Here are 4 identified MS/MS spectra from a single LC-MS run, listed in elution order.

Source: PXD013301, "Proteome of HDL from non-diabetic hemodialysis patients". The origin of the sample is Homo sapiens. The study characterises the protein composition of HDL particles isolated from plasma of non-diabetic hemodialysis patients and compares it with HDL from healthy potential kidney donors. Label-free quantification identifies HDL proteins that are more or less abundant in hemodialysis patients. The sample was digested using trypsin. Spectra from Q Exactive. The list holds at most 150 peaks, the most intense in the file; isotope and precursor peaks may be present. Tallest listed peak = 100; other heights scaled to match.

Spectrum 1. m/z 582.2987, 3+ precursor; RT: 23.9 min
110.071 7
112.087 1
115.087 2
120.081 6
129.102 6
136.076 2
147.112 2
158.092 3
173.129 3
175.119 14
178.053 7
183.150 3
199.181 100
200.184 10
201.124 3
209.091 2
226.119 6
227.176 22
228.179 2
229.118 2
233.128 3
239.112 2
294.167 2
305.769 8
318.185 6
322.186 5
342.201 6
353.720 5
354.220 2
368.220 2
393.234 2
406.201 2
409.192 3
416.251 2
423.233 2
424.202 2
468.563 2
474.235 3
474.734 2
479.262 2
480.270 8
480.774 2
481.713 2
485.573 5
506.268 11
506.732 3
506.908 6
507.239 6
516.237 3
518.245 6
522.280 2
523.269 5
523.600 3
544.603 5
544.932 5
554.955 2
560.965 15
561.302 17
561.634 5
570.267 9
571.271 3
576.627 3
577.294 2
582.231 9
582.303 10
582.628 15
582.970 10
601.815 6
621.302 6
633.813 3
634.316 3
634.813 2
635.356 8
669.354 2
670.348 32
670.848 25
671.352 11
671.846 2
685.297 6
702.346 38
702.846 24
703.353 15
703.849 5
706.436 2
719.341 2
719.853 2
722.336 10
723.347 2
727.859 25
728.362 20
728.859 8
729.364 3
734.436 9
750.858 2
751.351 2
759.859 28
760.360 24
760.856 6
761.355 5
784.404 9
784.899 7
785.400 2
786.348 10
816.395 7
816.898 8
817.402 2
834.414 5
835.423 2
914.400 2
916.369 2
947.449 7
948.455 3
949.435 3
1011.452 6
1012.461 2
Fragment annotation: 175.119 is y_1 | 322.186 is y_2 | 423.233 is y_3 | 570.267 is y_4 | 685.297 is y_5 | 786.348 is y_6 | 914.400 is y_7 | 1011.452 is y_8 | 633.813 is y_10²⁺ | 702.346 is y_11²⁺ | 468.563 is y_11³⁺ | 759.859 is y_12²⁺ | 506.908 is y_12³⁺ | 816.395 is y_13²⁺ | 544.603 is y_13³⁺ | 227.176 is b_2 | 342.201 is b_3 | 479.262 is b_4 | 635.356 is b_5 | 318.185 is b_5²⁺ | 734.436 is b_6 | 416.251 is b_7²⁺ | 480.270 is b_8²⁺ | 158.092 is y_1-NH3 | 406.201 is y_3-NH3 | 506.268 is y_4-CH4SO | 621.302 is y_5-CH4SO | 947.449 is y_8-CH4SO | 601.815 is y_10-CH4SO²⁺ | 670.348 is y_11-CH4SO²⁺ | 727.859 is y_12-CH4SO²⁺ | 750.858 is y_12-H2O²⁺ | 751.351 is y_12-NH3²⁺ | 784.404 is y_13-CH4SO²⁺ | 522.280 is b_9-NH3²⁺ | 199.181 is a_2 | 706.436 is a_6 | 560.965 is precursor-CH4SO³⁺ | 576.627 is precursor-NH3³⁺ | 201.124 is internal LD-CO | 226.119 is internal PQ | 229.118 is internal LD | 294.167 is internal HR | 393.234 is internal HRV | 409.192 is internal DHR | 110.071 is H immonium | 112.087 is R-NH3 immonium | 120.081 is F immonium | 200.184 is a_2+i | 228.179 is b_2+i | 480.774 is b_8²⁺+i | 507.239 is y_12³⁺+i | 561.302 is precursor-CH4SO³⁺+i | 561.634 is precursor-CH4SO³⁺+2i | 571.271 is y_4+i | 634.316 is y_10²⁺+i | 634.813 is y_10²⁺+2i | 670.848 is y_11-CH4SO²⁺+i | 671.352 is y_11-CH4SO²⁺+2i | 702.846 is y_11²⁺+i | 703.353 is y_11²⁺+2i | 703.849 is y_11²⁺+3i | 728.362 is y_12-CH4SO²⁺+i | 728.859 is y_12-CH4SO²⁺+2i | 729.364 is y_12-CH4SO²⁺+3i | 760.360 is y_12²⁺+i | 760.856 is y_12²⁺+2i | 761.355 is y_12²⁺+3i | 784.899 is y_13-CH4SO²⁺+i | 785.400 is y_13-CH4SO²⁺+2i | 816.898 is y_13²⁺+i | 817.402 is y_13²⁺+2i | 948.455 is y_8-CH4SO+i | 1012.461 is y_8+i
Putative peptide: LLDHRVPQTDM[+15.9949]TFR
Probability correct: 99%
Modifications: oxidation on M11
Molecular formula: C75H121N23O23S
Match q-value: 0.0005

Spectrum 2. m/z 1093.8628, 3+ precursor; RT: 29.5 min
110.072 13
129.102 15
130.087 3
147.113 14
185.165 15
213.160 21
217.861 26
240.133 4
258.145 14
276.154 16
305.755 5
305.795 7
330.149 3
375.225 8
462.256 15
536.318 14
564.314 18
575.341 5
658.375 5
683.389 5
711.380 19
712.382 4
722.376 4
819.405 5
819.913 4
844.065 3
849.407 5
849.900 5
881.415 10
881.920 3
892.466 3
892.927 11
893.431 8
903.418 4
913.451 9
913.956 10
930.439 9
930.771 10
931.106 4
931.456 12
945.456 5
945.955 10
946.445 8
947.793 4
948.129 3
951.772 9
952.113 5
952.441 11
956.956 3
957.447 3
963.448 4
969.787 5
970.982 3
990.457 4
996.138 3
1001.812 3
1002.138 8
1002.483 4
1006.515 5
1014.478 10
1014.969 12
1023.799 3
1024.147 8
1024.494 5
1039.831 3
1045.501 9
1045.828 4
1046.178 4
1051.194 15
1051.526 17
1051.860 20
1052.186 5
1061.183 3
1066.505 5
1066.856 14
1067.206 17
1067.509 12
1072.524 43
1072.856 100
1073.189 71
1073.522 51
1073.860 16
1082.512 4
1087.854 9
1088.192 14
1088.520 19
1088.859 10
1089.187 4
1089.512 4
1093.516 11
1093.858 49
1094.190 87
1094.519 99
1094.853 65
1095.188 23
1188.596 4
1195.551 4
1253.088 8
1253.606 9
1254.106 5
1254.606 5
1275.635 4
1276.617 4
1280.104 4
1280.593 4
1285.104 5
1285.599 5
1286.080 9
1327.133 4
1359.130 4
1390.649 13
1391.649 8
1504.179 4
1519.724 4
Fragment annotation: 147.113 is y_1 | 276.154 is y_2 | 375.225 is y_3 | 462.256 is y_4 | 575.341 is y_5 | 722.376 is y_6 | 892.466 is y_8 | 1006.515 is y_9 | 881.415 is y_15²⁺ | 945.456 is y_16²⁺ | 1285.104 is y_22²⁺ | 213.160 is b_2 | 564.314 is b_5 | 711.380 is b_6 | 931.456 is b_8 | 1275.635 is b_11 | 1390.649 is b_12 | 892.927 is b_15²⁺ | 956.956 is b_16²⁺ | 1014.478 is b_17²⁺ | 129.102 is y_1-H2O | 130.087 is y_1-NH3 | 258.145 is y_2-H2O | 658.375 is y_6-CH4SO | 849.407 is y_15-CH4SO²⁺ | 913.451 is b_8-H2O | 819.405 is b_14-H2O²⁺ | 185.165 is a_2 | 536.318 is a_5 | 683.389 is a_6 | 1072.524 is precursor-CH4SO³⁺ | 1087.854 is precursor-H2O³⁺ | 1093.858 is precursor³⁺ | 110.072 is H immonium | 712.382 is b_6+i | 819.913 is b_14-H2O²⁺+i | 881.920 is y_15²⁺+i | 893.431 is b_15²⁺+i | 945.955 is y_16²⁺+i | 1072.856 is precursor-CH4SO³⁺+i | 1073.189 is precursor-CH4SO³⁺+2i | 1073.522 is precursor-CH4SO³⁺+3i | 1088.192 is precursor-H2O³⁺+i | 1088.520 is precursor-H2O³⁺+2i | 1088.859 is precursor-H2O³⁺+3i | 1094.190 is precursor³⁺+i | 1094.519 is precursor³⁺+2i | 1094.853 is precursor³⁺+3i | 1285.599 is y_22²⁺+i | 1391.649 is b_12+i
Putative peptide: VLVDHFGYTKDDKHEQDM[+15.9949]VNGIM[+15.9949]LSVEK
Probability correct: 99%
Modifications: oxidation on M18 and oxidation on M23
Molecular formula: C142H223N37O48S2
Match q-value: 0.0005

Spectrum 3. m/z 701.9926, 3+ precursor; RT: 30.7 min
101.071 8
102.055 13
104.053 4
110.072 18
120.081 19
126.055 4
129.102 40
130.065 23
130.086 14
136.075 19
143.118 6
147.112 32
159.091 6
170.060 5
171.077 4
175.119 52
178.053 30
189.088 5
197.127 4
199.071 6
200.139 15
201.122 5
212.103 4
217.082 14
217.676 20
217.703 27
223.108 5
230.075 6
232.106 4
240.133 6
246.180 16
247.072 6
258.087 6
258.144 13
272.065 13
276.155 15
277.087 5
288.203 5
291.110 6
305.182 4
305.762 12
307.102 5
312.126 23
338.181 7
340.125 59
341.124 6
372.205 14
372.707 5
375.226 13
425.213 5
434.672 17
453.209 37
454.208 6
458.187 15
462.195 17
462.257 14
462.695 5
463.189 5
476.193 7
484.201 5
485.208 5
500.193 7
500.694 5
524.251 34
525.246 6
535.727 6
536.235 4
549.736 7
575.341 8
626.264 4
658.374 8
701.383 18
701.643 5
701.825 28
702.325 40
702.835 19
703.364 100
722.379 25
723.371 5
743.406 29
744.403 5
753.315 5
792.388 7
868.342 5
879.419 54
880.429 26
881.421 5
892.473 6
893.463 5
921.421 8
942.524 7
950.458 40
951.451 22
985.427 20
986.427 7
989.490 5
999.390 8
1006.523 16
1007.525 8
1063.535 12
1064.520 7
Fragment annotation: 147.112 is y_1 | 276.155 is y_2 | 375.226 is y_3 | 462.257 is y_4 | 575.341 is y_5 | 722.379 is y_6 | 892.473 is y_8 | 1006.523 is y_9 | 753.315 is b_6 | 868.342 is b_7 | 434.672 is b_7²⁺ | 999.390 is b_8 | 500.193 is b_8²⁺ | 549.736 is b_9²⁺ | 129.102 is y_1-H2O | 130.086 is y_1-NH3 | 258.144 is y_2-H2O | 658.374 is y_6-CH4SO | 942.524 is y_9-CH4SO | 989.490 is y_9-NH3 | 171.077 is b_3-H2O²⁺ | 626.264 is b_11-H2O²⁺ | 101.071 is Q immonium | 102.055 is E immonium | 104.053 is M immonium | 110.072 is H immonium | 500.694 is b_8²⁺+i | 1007.525 is y_9+i
Putative peptide: DDKHEQDMVNGIM[+15.9949]LSVEK
Probability correct: 99%
Modifications: oxidation on M13
Molecular formula: C86H142N24O33S2
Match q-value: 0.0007

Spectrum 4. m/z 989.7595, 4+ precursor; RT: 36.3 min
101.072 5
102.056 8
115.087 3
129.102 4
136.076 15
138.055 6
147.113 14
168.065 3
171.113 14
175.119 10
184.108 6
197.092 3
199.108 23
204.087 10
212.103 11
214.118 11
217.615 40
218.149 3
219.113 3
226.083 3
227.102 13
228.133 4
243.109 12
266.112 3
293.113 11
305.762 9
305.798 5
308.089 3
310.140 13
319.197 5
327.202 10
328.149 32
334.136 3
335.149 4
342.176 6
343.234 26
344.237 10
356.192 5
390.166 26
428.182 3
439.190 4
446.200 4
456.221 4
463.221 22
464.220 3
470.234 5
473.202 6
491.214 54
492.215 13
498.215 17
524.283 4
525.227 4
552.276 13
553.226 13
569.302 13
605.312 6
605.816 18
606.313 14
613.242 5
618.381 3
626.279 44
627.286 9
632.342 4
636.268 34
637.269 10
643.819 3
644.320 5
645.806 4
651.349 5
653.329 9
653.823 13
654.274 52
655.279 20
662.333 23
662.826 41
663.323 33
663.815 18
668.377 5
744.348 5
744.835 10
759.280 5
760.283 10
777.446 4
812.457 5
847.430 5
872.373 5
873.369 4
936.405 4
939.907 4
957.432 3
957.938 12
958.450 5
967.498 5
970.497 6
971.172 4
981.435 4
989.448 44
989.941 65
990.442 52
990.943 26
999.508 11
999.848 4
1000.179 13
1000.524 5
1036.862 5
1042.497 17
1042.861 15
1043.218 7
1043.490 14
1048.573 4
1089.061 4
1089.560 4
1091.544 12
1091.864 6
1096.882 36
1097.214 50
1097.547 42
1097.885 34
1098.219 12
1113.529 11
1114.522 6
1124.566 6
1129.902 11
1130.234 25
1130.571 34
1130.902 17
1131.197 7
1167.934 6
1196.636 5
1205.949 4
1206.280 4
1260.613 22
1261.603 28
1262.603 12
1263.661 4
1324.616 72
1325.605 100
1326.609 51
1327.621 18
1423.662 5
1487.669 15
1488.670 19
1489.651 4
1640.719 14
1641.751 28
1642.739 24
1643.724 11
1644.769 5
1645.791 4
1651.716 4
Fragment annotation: 147.113 is y_1 | 218.149 is y_2 | 319.197 is y_3 | 618.381 is y_6 | 812.457 is y_8 | 1048.573 is y_10 | 1263.661 is y_12 | 632.342 is y_12²⁺ | 967.498 is y_18²⁺ | 970.497 is y_27³⁺ | 999.508 is y_28³⁺ | 1096.882 is y_30³⁺ | 1129.902 is y_31³⁺ | 214.118 is b_2 | 342.176 is b_3 | 456.221 is b_4 | 569.302 is b_5 | 668.377 is b_6 | 1113.529 is b_30³⁺ | 129.102 is y_1-H2O | 197.092 is b_2-NH3 | 439.190 is b_4-NH3 | 552.276 is b_5-NH3 | 651.349 is b_6-NH3 | 101.072 is Q immonium | 102.056 is E immonium | 136.076 is Y immonium | 999.848 is y_28³⁺+i | 1000.179 is y_28³⁺+2i | 1097.214 is y_30³⁺+i | 1097.547 is y_30³⁺+2i | 1097.885 is y_30³⁺+3i | 1130.234 is y_31³⁺+i | 1130.571 is y_31³⁺+2i | 1130.902 is y_31³⁺+3i
Putative peptide: VNQNLVYESGSLNFSKLEIQSQVDSQHVGHSVLTAK
Probability correct: 90%
Modifications: none
Molecular formula: C172H275N49O58
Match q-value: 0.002
Another precursor seems to contribute: TPEYYPNAGLIM[+15.9949]NYC[+57.0215]R, charge 2, m/z 989.45; its peaks: 175.119 is y_1 | 199.108 is b_2 | 328.149 is b_3 | 335.149 is y_2 | 491.214 is b_4 | 654.274 is b_5 | 872.373 is y_6 | 936.405 is b_8 | 1324.616 is y_11 | 1487.669 is y_12 | 1643.724 is b_14